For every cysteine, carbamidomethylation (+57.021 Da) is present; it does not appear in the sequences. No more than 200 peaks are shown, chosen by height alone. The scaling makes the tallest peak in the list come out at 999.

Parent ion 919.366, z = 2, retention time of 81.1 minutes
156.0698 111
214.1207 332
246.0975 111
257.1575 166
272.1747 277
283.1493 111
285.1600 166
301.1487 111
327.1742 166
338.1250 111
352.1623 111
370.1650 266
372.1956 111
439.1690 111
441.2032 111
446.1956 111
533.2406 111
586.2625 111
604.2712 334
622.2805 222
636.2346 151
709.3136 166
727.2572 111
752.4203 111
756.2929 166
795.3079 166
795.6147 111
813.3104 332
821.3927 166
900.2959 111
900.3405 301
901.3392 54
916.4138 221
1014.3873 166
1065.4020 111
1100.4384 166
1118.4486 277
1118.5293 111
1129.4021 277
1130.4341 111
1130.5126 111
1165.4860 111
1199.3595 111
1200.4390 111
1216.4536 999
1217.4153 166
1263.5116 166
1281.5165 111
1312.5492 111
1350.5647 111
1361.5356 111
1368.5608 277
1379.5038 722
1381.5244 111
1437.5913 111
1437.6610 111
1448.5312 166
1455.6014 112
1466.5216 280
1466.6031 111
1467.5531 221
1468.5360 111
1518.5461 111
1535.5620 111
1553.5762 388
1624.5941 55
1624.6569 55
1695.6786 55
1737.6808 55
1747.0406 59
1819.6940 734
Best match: AAAASSYSDNSGTESS(+79.97)PR (95%)
Elemental formula: C69H109N22O35P | Theoretical neutral mass: 1836.7163 Da | Intensity explained: 59% | Bond coverage: 14 of 17 | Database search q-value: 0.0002 | Neutral mass: 1836.717 Da | Order not fixed by the main ion series: T13-E14, P17-R18
Explained peaks:
mz,ion
214.1207,b_3+
272.1747,y_2+
285.1600,b_4+
301.1487,internal-AAAS
439.1690,y_3+
441.2032,b_6-H2O+
604.2712,b_7-H2O+
622.2805,b_7+
709.3136,b_8+
756.2929,y_6+
795.3079,y_7-H2O+
813.3104,y_7+
900.3405,y_8+
901.3392,y_8+ isotope
916.4138,y_9-H3PO4+
1014.3873,y_9+
1065.4020,b_12-NH3+
1118.4486,y_11-H3PO4+
1129.4021,y_10+
1165.4860,b_13-H2O+
1216.4536,y_11+
1281.5165,y_12-H3PO4+
1312.5492,b_14+
1368.5608,y_13-H3PO4+
1379.5038,y_12+
1381.5244,b_15-H2O+
1448.5312,y_13-H2O+
1455.6014,y_14-H3PO4+
1466.5216,y_13+
1535.5620,y_14-H2O+
1553.5762,y_14+
1624.5941,y_15+
1695.6786,y_16+

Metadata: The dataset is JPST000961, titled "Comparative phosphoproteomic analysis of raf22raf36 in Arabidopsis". Source species: Arabidopsis thaliana. The protease used was trypsin. Instrument | TripleTOF 5600.